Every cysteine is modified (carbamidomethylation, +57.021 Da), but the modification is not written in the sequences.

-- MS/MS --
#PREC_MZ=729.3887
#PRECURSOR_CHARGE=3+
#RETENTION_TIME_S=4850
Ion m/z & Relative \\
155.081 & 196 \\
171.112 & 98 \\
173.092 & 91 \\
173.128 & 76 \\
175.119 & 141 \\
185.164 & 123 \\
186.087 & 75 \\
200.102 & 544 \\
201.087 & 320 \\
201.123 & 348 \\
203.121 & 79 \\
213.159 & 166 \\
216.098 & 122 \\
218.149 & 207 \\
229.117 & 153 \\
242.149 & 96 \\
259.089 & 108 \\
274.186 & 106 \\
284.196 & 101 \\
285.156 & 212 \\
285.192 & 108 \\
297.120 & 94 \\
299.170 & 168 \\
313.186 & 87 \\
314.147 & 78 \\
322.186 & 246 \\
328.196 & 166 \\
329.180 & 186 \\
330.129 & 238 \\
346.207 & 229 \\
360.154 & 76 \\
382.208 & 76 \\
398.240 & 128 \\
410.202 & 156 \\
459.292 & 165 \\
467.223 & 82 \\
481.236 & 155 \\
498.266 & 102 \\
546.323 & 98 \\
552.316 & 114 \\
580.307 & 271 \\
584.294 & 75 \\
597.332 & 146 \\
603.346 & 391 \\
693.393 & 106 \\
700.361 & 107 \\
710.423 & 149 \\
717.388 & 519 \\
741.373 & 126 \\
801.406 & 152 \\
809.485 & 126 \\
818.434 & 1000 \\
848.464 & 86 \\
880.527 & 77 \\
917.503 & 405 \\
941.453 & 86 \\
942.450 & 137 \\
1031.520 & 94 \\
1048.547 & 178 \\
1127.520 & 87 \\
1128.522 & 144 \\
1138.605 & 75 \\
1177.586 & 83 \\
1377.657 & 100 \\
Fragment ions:
| m/z | ion |
|---|---|
| 218.149 | y2+ |
| 346.207 | y3+ |
| 459.292 | y4+ |
| 546.323 | y5+ |
| 603.346 | y6+ |
| 717.388 | y7+ |
| 818.434 | y8+ |
| 917.503 | y9+ |
| 1048.547 | y10+ |
| 1177.586 | y11+ |
| 1377.657 | y13+ |
| 200.102 | b3+ |
| 313.186 | b4+ |
| 498.266 | b6+ |
| 597.332 | b7+ |
| 710.423 | b8+ |
| 809.485 | b9+ |
| 880.527 | b10+ |
| 1138.605 | b12+ |
| 201.123 | y2-NH3+ |
| 328.196 | y3-H2O+ |
| 329.180 | y3-NH3+ |
| 700.361 | y7-NH3+ |
| 801.406 | y8-NH3+ |
| 1031.520 | y10-NH3+ |
| 410.202 | b5-NH3+ |
| 481.236 | b6-NH3+ |
| 580.307 | b7-NH3+ |
| 693.393 | b8-NH3+ |
| 285.192 | a4+ |
| 171.112 | internal AV |
| 173.092 | internal AE-CO |
| 185.164 | internal VL-CO |
| 186.087 | internal NA |
| 201.087 | internal AE |
| 213.159 | internal VL |
| 216.098 | internal TN |
| 242.149 | internal LQ |
| 284.196 | internal AVL |
| 285.156 | internal NAV |
| 299.170 | internal ALN |
| 330.129 | internal AEE |
| 398.240 | internal LNAV |
Rank 1: GAALNAVLVAEEMVTNGSLQAK
Certainty: 99%
Other possibilities: none close
Mods: none; Precursor error: +1.4 ppm; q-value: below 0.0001; Source protein: aspartate-semialdehyde dehydrogenase (PHATRDRAFT_10757, B7FUX7); Position in protein: 321-342; Neutral mass: 2185.144 Da; Stretches of unproven order: G1-A3, N5-A6, A21-K22

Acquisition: The sample originates from Phaeodactylum tricornutum. Experimental condition: material: cells. The protease used was trypsin. MS instrument: Q Exactive Plus.